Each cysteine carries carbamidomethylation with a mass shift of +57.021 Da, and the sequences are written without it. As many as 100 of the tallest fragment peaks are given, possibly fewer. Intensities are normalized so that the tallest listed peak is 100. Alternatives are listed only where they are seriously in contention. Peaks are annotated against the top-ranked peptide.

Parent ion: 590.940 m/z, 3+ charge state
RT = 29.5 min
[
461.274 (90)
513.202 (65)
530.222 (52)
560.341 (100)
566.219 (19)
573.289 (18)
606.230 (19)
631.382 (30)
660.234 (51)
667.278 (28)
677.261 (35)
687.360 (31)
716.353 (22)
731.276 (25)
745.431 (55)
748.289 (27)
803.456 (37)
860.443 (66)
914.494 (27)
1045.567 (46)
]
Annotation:
461.274: y5
513.202: b5-NH3
530.222: b5
560.341: y6
631.382: y7
660.234: b6-NH3
677.261: b6
731.276: b7-NH3
745.431: y8
748.289: b7
860.443: y9
ID: QSENAM(+15.99)AYDNAVSAVGK
Confidence: high
Mods: oxidation on M6 | Elemental formula: C72H115N21O29S | Monoisotopic mass: 1769.7890 Da | Backbone bonds with an ion: 8 of 16 | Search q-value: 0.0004 | Measured neutral mass: 1769.798 Da | Stretches of unproven order: Q1-A5, S13-K17

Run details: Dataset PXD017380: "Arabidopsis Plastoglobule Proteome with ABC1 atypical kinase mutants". Species sampled: Arabidopsis thaliana. Sample conditions: strain: Col-0; time: 2.5 weeks growth; medium: soil, 16 hour photoperiod. Proteolysis: trypsin. Spectra from Q Exactive.